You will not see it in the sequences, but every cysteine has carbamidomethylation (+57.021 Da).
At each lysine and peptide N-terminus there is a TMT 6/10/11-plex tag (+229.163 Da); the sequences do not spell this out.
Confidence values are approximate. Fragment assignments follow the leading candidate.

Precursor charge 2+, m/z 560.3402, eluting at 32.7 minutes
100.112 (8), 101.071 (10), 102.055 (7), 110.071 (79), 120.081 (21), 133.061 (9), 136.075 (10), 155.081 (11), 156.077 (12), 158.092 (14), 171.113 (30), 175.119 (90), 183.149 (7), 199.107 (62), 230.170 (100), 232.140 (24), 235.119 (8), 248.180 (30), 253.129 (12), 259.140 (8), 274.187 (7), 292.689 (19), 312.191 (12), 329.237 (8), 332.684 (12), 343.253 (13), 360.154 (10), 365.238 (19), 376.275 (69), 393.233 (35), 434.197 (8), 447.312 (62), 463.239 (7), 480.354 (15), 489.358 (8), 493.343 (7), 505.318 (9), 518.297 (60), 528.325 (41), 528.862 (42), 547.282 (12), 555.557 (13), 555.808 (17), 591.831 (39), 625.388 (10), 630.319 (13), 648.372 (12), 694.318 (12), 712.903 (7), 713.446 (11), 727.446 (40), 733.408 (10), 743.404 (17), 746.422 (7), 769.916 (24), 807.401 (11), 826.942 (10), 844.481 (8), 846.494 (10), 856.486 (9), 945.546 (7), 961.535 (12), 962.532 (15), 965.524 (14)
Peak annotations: {"175.119": "y1", "274.187": "y2", "727.446": "y7", "393.233": "b1", "733.408": "b5", "846.494": "b6", "158.092": "y1-17", "365.238": "a1", "136.075": "immonium Y", "230.170": "intact tag"}
Best match: YPVGSLVR (prob. 0.90)
Modified residues: only the fixed ones | Chemical formula: C49[13C]4H87N12[15N]O13 | Monoisotopic mass: 1118.6651 Da | Mass error: +0.7 ppm | Matched intensity: 25% | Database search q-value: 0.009 | From protein: Small ribosomal subunit protein bS1 (DQK91_03295, A0A6P1ZKT8) | Protein positions: 464-471 | Taxon: Oceanidesulfovibrio marinus

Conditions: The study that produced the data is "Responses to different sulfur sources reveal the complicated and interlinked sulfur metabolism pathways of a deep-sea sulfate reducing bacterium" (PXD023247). Source organism: Oceanidesulfovibrio marinus. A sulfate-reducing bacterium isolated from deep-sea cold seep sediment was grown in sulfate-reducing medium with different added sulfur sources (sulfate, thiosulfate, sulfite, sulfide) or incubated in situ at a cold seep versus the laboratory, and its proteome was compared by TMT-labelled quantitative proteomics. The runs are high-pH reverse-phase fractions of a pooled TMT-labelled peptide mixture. Recorded for this sample: run type: fraction series; strain: CS1; material: cells. The digest was prepared with trypsin. Fragmentation was carried out by HCD, with Q Exactive Plus as the instrument.